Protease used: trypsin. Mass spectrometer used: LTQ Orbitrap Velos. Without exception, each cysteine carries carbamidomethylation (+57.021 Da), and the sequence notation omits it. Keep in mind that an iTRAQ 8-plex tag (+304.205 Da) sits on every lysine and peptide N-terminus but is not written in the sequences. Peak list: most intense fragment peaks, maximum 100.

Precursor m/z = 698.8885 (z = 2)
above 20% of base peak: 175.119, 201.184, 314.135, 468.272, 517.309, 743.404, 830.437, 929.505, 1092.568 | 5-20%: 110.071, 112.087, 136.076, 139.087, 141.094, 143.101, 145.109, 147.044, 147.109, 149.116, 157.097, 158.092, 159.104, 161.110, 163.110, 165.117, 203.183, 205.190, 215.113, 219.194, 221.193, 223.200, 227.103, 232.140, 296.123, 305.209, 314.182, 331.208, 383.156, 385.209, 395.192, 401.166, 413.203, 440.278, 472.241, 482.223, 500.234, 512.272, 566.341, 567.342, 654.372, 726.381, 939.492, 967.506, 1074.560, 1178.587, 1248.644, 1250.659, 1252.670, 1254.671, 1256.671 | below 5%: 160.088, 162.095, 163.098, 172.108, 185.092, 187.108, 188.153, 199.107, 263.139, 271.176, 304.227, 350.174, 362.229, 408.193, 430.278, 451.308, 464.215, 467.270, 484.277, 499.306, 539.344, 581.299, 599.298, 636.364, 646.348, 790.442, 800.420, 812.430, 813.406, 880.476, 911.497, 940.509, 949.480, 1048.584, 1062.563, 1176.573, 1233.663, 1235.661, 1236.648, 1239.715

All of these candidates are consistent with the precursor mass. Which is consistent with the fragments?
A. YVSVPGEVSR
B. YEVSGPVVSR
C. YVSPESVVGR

Answer: C
b and y ion matches: 7 for A, 3 for B and 14 for C.

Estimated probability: 99%
Peak labels: R-NH3 immonium at 112.087, Y immonium at 136.076, y1-NH3 at 158.092, y1 at 175.119, y2-NH3 at 215.113, y2 at 232.140, internal-SPE-H2O at 296.123, internal-SPE at 314.135, y3-NH3 at 314.182, y3 at 331.208, internal-SPES at 401.166, internal-VSPE at 413.203, y4 at 430.278, a1 at 440.278, b1 at 468.272, y5-H2O at 499.306, internal-PESVV at 512.272, y5 at 517.309, a2 at 539.344, b2 at 567.342, b3-H2O at 636.364, y6 at 646.348, b3 at 654.372, y7-NH3 at 726.381, y7 at 743.404, y8-H2O at 812.430, y8-NH3 at 813.406, y8 at 830.437, b5 at 880.476, y9-H2O at 911.497, y9 at 929.505, b6-H2O at 949.480, b6 at 967.506